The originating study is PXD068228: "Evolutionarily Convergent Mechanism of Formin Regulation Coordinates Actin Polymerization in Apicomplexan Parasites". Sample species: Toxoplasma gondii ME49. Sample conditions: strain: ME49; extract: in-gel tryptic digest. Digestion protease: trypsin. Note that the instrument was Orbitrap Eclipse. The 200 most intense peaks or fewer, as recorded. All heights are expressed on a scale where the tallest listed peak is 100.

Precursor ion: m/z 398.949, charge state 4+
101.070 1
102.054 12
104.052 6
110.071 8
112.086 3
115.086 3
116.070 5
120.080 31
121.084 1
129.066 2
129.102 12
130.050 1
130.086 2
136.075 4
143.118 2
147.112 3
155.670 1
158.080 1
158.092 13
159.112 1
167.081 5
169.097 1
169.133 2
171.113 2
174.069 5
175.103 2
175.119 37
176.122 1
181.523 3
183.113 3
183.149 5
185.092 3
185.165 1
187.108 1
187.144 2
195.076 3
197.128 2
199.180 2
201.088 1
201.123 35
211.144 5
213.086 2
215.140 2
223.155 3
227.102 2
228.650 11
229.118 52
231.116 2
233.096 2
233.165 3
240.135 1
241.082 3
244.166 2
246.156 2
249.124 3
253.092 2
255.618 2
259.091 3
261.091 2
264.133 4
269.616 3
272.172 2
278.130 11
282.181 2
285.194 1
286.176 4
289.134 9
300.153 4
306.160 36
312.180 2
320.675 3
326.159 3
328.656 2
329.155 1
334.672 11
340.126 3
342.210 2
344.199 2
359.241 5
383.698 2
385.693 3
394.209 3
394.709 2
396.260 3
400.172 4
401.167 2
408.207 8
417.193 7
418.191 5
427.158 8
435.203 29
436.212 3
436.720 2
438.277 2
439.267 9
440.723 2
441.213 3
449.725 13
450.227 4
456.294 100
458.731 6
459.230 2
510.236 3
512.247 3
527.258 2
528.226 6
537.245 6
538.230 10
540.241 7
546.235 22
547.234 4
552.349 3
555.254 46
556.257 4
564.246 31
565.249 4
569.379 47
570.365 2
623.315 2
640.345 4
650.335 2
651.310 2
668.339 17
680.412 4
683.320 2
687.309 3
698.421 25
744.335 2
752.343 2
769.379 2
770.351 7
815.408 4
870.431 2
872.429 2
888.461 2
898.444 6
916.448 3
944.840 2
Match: KSSDHIFTIEEMR
P(correct): 99%
Chemical formula: C68H109N19O23S; Share of listed intensity explained: 48%; Bond coverage: 9 of 12; Protein's organism: Toxoplasma gondii; Order not shown by the fragments: K1-D4
Fragment ions: 102.054 immonium E, 104.052 immonium M, 110.071 immonium H, 112.086 immonium R-NH3, 120.080 immonium F, 121.084 immonium F 13C, 158.092 y1-NH3, 175.119 y1, 176.122 y1 13C, 187.144 int(TI-CO), 197.128 int(TI-H2O), 201.088 b4-NH3++, 215.140 int(TI), 233.096 int(EM-CO), 241.082 int(EE-H2O), 249.124 int(FT), 253.092 int(DH), 259.091 int(EE), 261.091 int(EM), 269.616 b5-NH3++, 278.130 b5++, 289.134 y2-NH3, 306.160 y2, 326.159 b6-NH3++, 334.672 b6++, 340.126 int(SDH), 401.167 b4-NH3, 408.207 b7++, 417.193 y3-H2O, 418.191 b4, 427.158 int(SSDH), 435.203 y3, 449.725 b8-H2O++, 450.227 b8-H2O++ 13C, 458.731 b8++, 459.230 b8++ 13C, 527.258 a5, 537.245 b5-H2O, 538.230 b5-NH3, 546.235 y4-H2O, 547.234 y4-H2O 13C, 555.254 b5, 556.257 b5 13C, 564.246 y4, 565.249 y4 13C, 640.345 a6, 651.310 b6-NH3, 668.339 b6, 815.408 b7, 888.461 a8, 898.444 b8-H2O, 916.448 b8
Apparently also in the isolation window: VEIPLAR [z=2] - 229.118 b2, 246.156 y2, 359.241 y3, 456.294 y4, 569.379 y5, 698.421 y6